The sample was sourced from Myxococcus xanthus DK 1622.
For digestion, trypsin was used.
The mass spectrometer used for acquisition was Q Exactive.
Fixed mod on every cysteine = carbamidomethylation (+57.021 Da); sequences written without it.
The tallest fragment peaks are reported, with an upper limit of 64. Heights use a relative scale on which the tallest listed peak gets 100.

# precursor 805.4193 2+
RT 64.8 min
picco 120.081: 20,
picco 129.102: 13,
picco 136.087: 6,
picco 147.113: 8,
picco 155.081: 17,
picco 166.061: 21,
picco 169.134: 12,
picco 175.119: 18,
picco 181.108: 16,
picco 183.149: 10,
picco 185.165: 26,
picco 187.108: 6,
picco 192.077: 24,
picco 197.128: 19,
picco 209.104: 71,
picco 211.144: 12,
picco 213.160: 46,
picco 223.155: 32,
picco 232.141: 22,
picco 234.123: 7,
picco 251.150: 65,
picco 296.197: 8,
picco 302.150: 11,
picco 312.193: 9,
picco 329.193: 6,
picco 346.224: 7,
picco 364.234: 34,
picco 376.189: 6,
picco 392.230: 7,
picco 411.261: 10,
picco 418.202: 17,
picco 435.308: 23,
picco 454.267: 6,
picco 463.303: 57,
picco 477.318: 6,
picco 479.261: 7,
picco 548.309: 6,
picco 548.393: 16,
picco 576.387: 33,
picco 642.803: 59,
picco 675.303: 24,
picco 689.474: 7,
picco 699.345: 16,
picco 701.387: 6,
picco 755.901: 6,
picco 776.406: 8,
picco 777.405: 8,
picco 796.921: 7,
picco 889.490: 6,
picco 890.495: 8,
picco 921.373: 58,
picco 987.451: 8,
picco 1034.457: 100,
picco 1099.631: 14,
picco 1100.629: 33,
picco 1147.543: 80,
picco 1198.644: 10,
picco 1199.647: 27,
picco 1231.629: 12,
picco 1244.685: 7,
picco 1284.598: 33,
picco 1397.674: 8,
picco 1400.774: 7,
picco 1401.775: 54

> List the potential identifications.
VLIHLIDMGAEGEGR (99%)

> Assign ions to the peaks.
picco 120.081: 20 [?],
picco 129.102: 13 [?],
picco 136.087: 6 [?],
picco 147.113: 8 [?],
picco 155.081: 17 [?],
picco 166.061: 21 [?],
picco 169.134: 12 [?],
picco 175.119: 18 [y1],
picco 181.108: 16 [?],
picco 183.149: 10 [?],
picco 185.165: 26 [a2],
picco 187.108: 6 [?],
picco 192.077: 24 [?],
picco 197.128: 19 [?],
picco 209.104: 71 [?],
picco 211.144: 12 [?],
picco 213.160: 46 [b2],
picco 223.155: 32 [internal IH-CO],
picco 232.141: 22 [y2],
picco 234.123: 7 [?],
picco 251.150: 65 [internal IH],
picco 296.197: 8 [?],
picco 302.150: 11 [?],
picco 312.193: 9 [?],
picco 329.193: 6 [?],
picco 346.224: 7 [?],
picco 364.234: 34 [internal LIH],
picco 376.189: 6 [?],
picco 392.230: 7 [?],
picco 411.261: 10 [?],
picco 418.202: 17 [y4],
picco 435.308: 23 [a4],
picco 454.267: 6 [?],
picco 463.303: 57 [b4],
picco 477.318: 6 [internal LIHL],
picco 479.261: 7 [internal HLID],
picco 548.309: 6 [?],
picco 548.393: 16 [a5],
picco 576.387: 33 [b5],
picco 642.803: 59 [y12^2],
picco 675.303: 24 [y7],
picco 689.474: 7 [b6],
picco 699.345: 16 [y13^2],
picco 701.387: 6 [?],
picco 755.901: 6 [?],
picco 776.406: 8 [?],
picco 777.405: 8 [?],
picco 796.921: 7 [?],
picco 889.490: 6 [?],
picco 890.495: 8 [?],
picco 921.373: 58 [y9],
picco 987.451: 8 [?],
picco 1034.457: 100 [y10],
picco 1099.631: 14 [?],
picco 1100.629: 33 [?],
picco 1147.543: 80 [y11],
picco 1198.644: 10 [?],
picco 1199.647: 27 [?],
picco 1231.629: 12 [?],
picco 1244.685: 7 [?],
picco 1284.598: 33 [y12],
picco 1397.674: 8 [y13],
picco 1400.774: 7 [?],
picco 1401.775: 54 [?]